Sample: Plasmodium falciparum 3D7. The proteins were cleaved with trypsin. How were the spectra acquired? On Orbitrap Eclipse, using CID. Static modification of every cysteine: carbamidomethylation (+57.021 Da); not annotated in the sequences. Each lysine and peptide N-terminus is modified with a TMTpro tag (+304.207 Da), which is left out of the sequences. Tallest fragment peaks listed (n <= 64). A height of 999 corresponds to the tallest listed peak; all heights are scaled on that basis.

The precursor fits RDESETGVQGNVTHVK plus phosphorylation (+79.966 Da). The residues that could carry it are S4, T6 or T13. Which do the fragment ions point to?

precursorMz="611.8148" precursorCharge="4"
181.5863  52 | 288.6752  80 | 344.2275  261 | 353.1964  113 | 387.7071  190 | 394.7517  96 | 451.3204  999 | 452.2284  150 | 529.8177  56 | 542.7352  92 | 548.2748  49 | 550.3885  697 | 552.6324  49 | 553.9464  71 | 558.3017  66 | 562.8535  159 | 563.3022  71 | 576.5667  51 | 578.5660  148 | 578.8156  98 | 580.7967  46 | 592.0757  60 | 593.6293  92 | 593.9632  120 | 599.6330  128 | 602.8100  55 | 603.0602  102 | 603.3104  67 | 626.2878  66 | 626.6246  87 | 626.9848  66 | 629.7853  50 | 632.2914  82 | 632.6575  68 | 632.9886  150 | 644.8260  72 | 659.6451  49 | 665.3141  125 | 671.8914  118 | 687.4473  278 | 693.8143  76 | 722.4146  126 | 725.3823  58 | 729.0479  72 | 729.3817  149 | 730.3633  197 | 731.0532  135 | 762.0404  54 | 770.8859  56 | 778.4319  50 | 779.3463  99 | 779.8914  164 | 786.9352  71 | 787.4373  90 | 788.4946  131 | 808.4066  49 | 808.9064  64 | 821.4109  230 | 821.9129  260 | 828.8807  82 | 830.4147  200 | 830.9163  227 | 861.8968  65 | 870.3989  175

On the basis of y11^2+ at 722.4146 and y12^2+ at 786.9352, the site that fits is S4, not T6. For y10^2+ at 671.8914, y11^2+ at 722.4146 and y4 at 788.4946, S4 gives a match and placement on T13 gives none. Site assignment: S4 (RDES[+79.9663]ETGVQGNVTHVK).

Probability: 0.99
What each peak is: 288.6752 -> b2^2+ | 344.2275 -> y3^2+ | 353.1964 -> b3^2+ | 387.7071 -> b4-98^2+ | 394.7517 -> y4^2+ | 451.3204 -> y1 | 452.2284 -> b5-98^2+ | 529.8177 -> y7^2+ | 542.7352 -> b6-18^2+ | 550.3885 -> y2 | 580.7967 -> b8-98^2+ | 629.7853 -> b8^2+ | 632.2914 -> b14^3+ | 644.8260 -> b9-98^2+ | 665.3141 -> b15^3+ | 671.8914 -> y10^2+ | 687.4473 -> y3 | 693.8143 -> b9^2+ | 722.4146 -> y11^2+ | 730.3633 -> b11-98^2+ | 779.3463 -> b11^2+ | 779.8914 -> b12-98^2+ | 786.9352 -> y12^2+ | 787.4373 -> y12^2+ 13C | 788.4946 -> y4 | 828.8807 -> b12^2+ | 830.4147 -> b13-98^2+ | 830.9163 -> b13-98^2+ 13C | 870.3989 -> b13-18^2+